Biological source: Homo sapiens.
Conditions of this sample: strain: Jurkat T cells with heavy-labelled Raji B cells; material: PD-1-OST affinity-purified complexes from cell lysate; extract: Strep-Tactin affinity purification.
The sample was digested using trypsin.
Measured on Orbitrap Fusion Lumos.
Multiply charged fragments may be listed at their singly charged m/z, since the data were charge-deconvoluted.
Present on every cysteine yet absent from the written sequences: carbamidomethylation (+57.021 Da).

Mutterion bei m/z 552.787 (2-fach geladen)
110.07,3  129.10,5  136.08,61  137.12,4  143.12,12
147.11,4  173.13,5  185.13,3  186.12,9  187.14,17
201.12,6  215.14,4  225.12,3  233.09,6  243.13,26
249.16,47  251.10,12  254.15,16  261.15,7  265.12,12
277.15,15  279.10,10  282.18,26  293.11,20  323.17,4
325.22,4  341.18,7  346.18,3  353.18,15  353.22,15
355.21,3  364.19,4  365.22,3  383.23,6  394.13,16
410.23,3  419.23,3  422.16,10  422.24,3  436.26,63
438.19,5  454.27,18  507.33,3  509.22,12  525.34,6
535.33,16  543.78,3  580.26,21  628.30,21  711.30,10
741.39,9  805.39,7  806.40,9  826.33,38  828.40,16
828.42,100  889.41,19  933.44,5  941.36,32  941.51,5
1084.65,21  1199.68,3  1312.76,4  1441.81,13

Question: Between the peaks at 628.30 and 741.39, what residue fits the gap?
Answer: Gap of 113.09 observed, consistent with residue mass 113.08 for leucine or isoleucine (L/I).

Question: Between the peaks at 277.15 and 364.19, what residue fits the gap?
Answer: Between the peaks lies a gap of 87.04, matching serine (S), for which the residue mass is 87.03.

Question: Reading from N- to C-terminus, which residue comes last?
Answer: K, lysine.

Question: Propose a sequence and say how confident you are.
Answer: YISIGSEAEK[+8.0142]
ID confidence: 99%
Runners-up: none close

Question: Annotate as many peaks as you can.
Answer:
- y3 +AEK[+8.0142], 355.21
- y6 +GSE, 628.30
- y7 +I, 741.39
- y8 +S, 828.42
- y9 +I, 941.51
- b2 +YI, 277.15
- b3 +S, 364.19
- y1-H2O, 137.12
- b3-H2O, 346.18
- a2, 249.16
- precursor-H2O++, 543.78
- Imm-Y, 136.08